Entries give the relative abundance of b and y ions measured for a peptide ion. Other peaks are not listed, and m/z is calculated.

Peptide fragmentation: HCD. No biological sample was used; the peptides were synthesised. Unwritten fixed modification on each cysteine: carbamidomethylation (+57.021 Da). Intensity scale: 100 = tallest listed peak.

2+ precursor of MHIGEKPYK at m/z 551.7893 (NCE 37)
147.113	11	y(1)
269.107	100	b(2)
310.176	11	y(2)
382.191	18	b(3)
397.205	1	b(7)^2
407.229	51	y(3)
417.740	1	y(7)^2
439.212	1	b(4)
478.737	1	b(8)^2
486.269	14	y(8)^2
535.324	11	y(4)
568.255	3	b(5)
664.366	1	y(5)
696.350	2	b(6)
721.388	23	y(6)
793.403	1	b(7)
834.472	23	y(7)
956.466	1	b(8)
971.531	2	y(8)

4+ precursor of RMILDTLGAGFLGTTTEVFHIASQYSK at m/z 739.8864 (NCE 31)
147.113	5	y(1)
199.108	1	y(3)^2
201.120	4	b(3)^2
234.145	7	y(2)
365.699	4	b(6)^2
397.208	7	y(3)
401.233	4	b(3)
422.241	5	b(7)^2
450.752	21	b(8)^2
467.243	2	y(8)^2
486.271	12	b(9)^2
514.317	5	b(4)
514.781	17	b(10)^2
525.267	2	y(4)
540.777	2	y(9)^2
588.316	6	b(11)^2
590.311	3	y(10)^2
612.299	9	y(5)
629.344	14	b(5)
644.858	2	b(12)^2
654.833	3	y(11)^2
683.336	14	y(6)
686.349	4	y(19)^3
705.357	11	y(12)^2
730.392	39	b(6)
755.880	10	y(13)^2
796.420	10	y(7)
806.404	17	y(14)^2
811.426	2	b(23)^3
834.915	100	y(15)^2
843.476	16	b(7)
852.771	3	y(24)^3
889.461	3	b(17)^2
890.466	2	y(25)^3
891.457	45	y(16)^2
900.497	28	b(8)
933.479	13	y(8)
964.991	10	y(17)^2
971.534	11	b(9)
993.502	19	y(18)^2
1028.556	42	b(10)
1029.021	3	y(19)^2
1057.531	12	y(20)^2
1080.547	12	y(9)
1175.624	22	b(11)
1179.616	8	y(10)
1308.658	4	y(11)
1409.706	3	y(12)

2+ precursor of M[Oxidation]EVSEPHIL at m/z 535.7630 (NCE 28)
132.102	5	y(1)
245.186	15	y(2)
277.085	77	b(2)
376.154	81	b(3)
382.245	11	y(3)
397.724	2	y(7)^2
413.674	57	b(7)^2
463.186	5	b(4)
479.298	100	y(4)
592.228	6	b(5)
608.340	13	y(5)
689.281	5	b(6)
695.372	100	y(6)
794.441	75	y(7)
826.340	14	b(7)
923.483	18	y(8)

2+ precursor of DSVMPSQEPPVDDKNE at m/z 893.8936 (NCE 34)
148.060	5	y(1)
203.066	11	b(2)
262.103	5	y(2)
302.135	28	b(3)
390.198	4	y(3)
433.175	3	b(4)
457.217	4	y(8)^2
505.225	9	y(4)
620.252	12	y(5)
677.810	6	y(12)^2
816.373	12	y(7)
913.426	100	y(8)
1354.612	11	y(12)

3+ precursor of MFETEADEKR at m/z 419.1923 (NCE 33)
152.111	1	y(2)^2
175.119	48	y(1)
216.632	8	y(3)^2
274.145	6	y(4)^2
279.116	11	b(2)
303.214	50	y(2)
309.664	19	y(5)^2
374.185	8	y(6)^2
408.159	2	b(3)
424.709	36	y(7)^2
432.257	57	y(3)
489.230	12	y(8)^2
509.206	1	b(4)
547.283	57	y(4)
562.765	11	y(9)^2
618.321	100	y(5)
747.363	60	y(6)
848.411	87	y(7)
977.453	14	y(8)

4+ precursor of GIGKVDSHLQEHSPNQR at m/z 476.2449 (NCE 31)
171.113	18	b(2)
175.119	17	y(1)
228.134	4	b(3)
257.640	35	y(4)^2
301.156	17	y(5)^2
303.178	5	y(2)
369.686	5	y(6)^2
397.711	11	b(8)^2
415.874	8	y(10)^3
417.220	11	y(3)
434.207	10	y(7)^2
434.558	18	b(12)^3
444.885	28	y(11)^3
463.569	15	b(13)^3
483.227	8	y(12)^3
498.236	12	y(8)^2
514.273	93	y(4)
516.250	17	y(13)^3
554.778	31	y(9)^2
558.948	6	y(14)^3
570.325	20	b(6)
577.956	100	y(15)^3
582.804	15	b(11)^2
601.305	35	y(5)
623.308	10	y(10)^2
651.333	14	b(12)^2
666.824	14	y(11)^2
694.849	5	b(13)^2
724.337	26	y(12)^2
738.364	9	y(6)
773.871	27	y(13)^2
867.407	6	y(7)
995.465	6	y(8)

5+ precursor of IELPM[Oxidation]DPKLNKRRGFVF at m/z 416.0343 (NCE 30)
166.086	91	y(1)
243.134	100	b(2)
356.218	14	b(3)
453.271	12	b(4)
454.610	91	y(11)^3
455.275	29	y(7)^2
492.953	2	y(12)^3
512.296	5	y(8)^2
541.964	8	y(13)^3
568.838	38	y(9)^2
574.315	49	y(14)^3
632.885	40	y(10)^2
681.412	40	y(11)^2
738.925	17	y(12)^2
781.447	2	y(6)
812.443	5	y(13)^2

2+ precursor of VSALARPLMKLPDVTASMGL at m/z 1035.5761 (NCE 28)
187.108	7	b(2)
189.123	7	y(2)
258.145	10	b(3)
320.164	15	y(3)
371.229	7	b(4)
407.196	9	y(4)
442.266	7	b(5)
478.233	7	y(5)
534.323	4	b(10)^2
579.281	13	y(6)
590.865	8	b(11)^2
598.367	63	b(6)
639.392	7	b(12)^2
678.349	8	y(7)
696.905	14	b(13)^2
746.439	18	b(14)^2
796.963	20	b(15)^2
808.504	21	b(8)
832.482	29	b(16)^2
875.998	33	b(17)^2
890.429	45	y(9)
907.007	5	y(17)^2
939.544	54	b(9)
941.518	30	b(18)^2
970.029	18	b(19)^2
986.042	5	y(19)^2
1003.513	14	y(10)
1067.639	48	b(10)
1131.608	8	y(11)
1180.724	100	b(11)
1262.648	4	y(12)
1392.803	30	b(13)
1472.785	7	y(14)
1491.872	16	b(14)
1592.919	8	b(15)
1663.956	5	b(16)
1699.923	5	y(16)

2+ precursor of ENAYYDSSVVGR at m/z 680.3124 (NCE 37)
175.119	11	y(1)
232.140	17	y(2)
244.093	37	b(2)
315.130	26	b(3)
331.209	12	y(3)
430.277	7	y(4)
478.193	1	b(4)
517.309	12	y(5)
604.341	74	y(6)
719.368	71	y(7)
882.432	100	y(8)
1045.495	41	y(9)
1116.532	24	y(10)

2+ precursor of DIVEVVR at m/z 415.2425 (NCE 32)
175.119	18	y(1)
229.118	40	b(2)
274.187	6	y(2)
301.187	1	y(5)^2
328.187	9	b(3)
373.256	29	y(3)
457.229	1	b(4)
502.298	54	y(4)
601.367	100	y(5)
655.366	1	b(6)
714.451	1	y(6)

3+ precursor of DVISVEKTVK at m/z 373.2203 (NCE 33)
147.113	100	y(1)
215.103	9	b(2)
246.181	6	y(2)
347.229	13	y(3)
352.221	4	y(6)^2
395.737	17	y(7)^2
475.324	13	y(4)
604.366	28	y(5)
703.435	14	y(6)
790.467	39	y(7)

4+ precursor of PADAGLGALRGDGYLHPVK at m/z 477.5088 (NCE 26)
147.113	23	y(1)
169.097	26	b(2)
240.650	10	y(4)^2
246.181	3	y(2)
284.124	19	b(3)
297.192	5	y(5)^2
310.168	2	y(8)^3
343.234	44	y(3)
355.161	7	b(4)
407.235	9	y(7)^2
412.183	22	b(5)
442.582	4	y(12)^3
461.589	18	y(13)^3
480.293	14	y(4)
493.259	16	y(9)^2
499.284	10	y(14)^3
518.291	14	y(15)^3
522.267	24	b(16)^3
525.267	5	b(6)
541.970	9	y(16)^3
547.783	7	b(12)^2
554.618	4	b(17)^3
571.309	4	y(10)^2
580.313	17	y(17)^3
582.288	5	b(7)
587.641	18	b(18)^3
593.377	6	y(5)
603.992	11	y(18)^3
627.851	13	y(11)^2
657.826	12	b(14)^2
663.370	11	y(12)^2
691.881	100	y(13)^2
748.423	10	y(14)^2
776.933	37	y(15)^2
782.897	3	b(16)^2
812.452	13	y(16)^2
813.462	6	y(7)
869.965	3	y(17)^2

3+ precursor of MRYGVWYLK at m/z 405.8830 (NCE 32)
147.113	63	y(1)
212.134	2	y(3)^2
254.620	2	b(4)^2
260.197	58	y(2)
288.149	26	b(2)
397.194	4	b(6)^2
423.260	43	y(3)
451.212	8	b(3)
508.234	100	b(4)
607.302	44	b(5)
609.340	32	y(4)
793.381	5	b(6)

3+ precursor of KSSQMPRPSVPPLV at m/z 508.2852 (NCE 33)
118.086	25	y(1)
216.134	1	b(2)
231.170	4	y(2)
328.223	4	y(3)
408.213	1	b(7)^2
425.276	5	y(4)
431.225	1	b(4)
500.256	6	b(9)^2
546.815	1	y(10)^2
549.790	100	b(10)^2
598.316	16	b(11)^2
646.843	7	b(12)^2
697.877	1	y(13)^2
703.385	7	b(13)^2
815.419	1	b(7)
1098.572	2	b(10)